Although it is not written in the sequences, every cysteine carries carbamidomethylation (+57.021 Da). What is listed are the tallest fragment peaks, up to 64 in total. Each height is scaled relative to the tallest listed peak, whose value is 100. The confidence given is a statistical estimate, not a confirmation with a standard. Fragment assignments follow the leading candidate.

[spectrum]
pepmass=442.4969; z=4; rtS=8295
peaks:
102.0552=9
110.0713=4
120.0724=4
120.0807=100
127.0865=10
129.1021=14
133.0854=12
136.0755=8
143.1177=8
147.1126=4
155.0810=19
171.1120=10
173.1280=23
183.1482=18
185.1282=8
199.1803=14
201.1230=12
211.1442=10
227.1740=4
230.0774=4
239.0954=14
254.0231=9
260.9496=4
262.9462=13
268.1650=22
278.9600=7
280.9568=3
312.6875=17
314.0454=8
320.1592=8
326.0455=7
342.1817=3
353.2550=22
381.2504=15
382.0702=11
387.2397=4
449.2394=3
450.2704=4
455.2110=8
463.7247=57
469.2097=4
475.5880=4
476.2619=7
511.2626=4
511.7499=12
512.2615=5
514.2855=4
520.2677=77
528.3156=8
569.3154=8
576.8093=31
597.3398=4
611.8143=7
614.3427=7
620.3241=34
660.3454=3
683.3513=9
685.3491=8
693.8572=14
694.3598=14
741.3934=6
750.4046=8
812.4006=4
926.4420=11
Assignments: 147.1126 -> y1 | 569.3154 -> y4 | 683.3513 -> y5 | 342.1817 -> y5²⁺ | 812.4006 -> y6 | 926.4420 -> y7 | 463.7247 -> y7²⁺ | 520.2677 -> y8²⁺ | 576.8093 -> y9²⁺ | 620.3241 -> y10²⁺ | 693.8572 -> y11²⁺ | 750.4046 -> y12²⁺ | 171.1120 -> b2 | 268.1650 -> b3 | 381.2504 -> b4 | 528.3156 -> b5 | 129.1021 -> y1-H2O | 455.2110 -> y7-NH3²⁺ | 511.2626 -> y8-H2O²⁺ | 511.7499 -> y8-NH3²⁺ | 611.8143 -> y10-NH3²⁺ | 685.3491 -> y11-NH3²⁺ | 741.3934 -> y12-H2O²⁺ | 597.3398 -> b6-H2O | 143.1177 -> a2 | 353.2550 -> a4 | 127.0865 -> int(GP-CO) | 155.0810 -> int(GP) | 173.1280 -> int(SL-CO) | 183.1482 -> int(PL-CO) | 199.1803 -> int(LL-CO) | 201.1230 -> int(SL) | 211.1442 -> int(PL) | 227.1740 -> int(LL) | 102.0552 -> Imm-E | 110.0713 -> Imm-H | 120.0807 -> Imm-F | 694.3598 -> y11²⁺ M+1
Best candidate: LGPLFSLLNENHREK
Confidence: near certain, 99%
Elemental formula: C79H127N23O23 | Calculated mass: 1765.9475 Da | Explained intensity: 78% | Protein: 26S proteasome non-ATPase regulatory subunit 5 (PSMD5, Q16401) | Taxon: Homo sapiens

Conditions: This sample is of Homo sapiens origin. Enzyme used for proteolysis: trypsin. Fragmentation = HCD.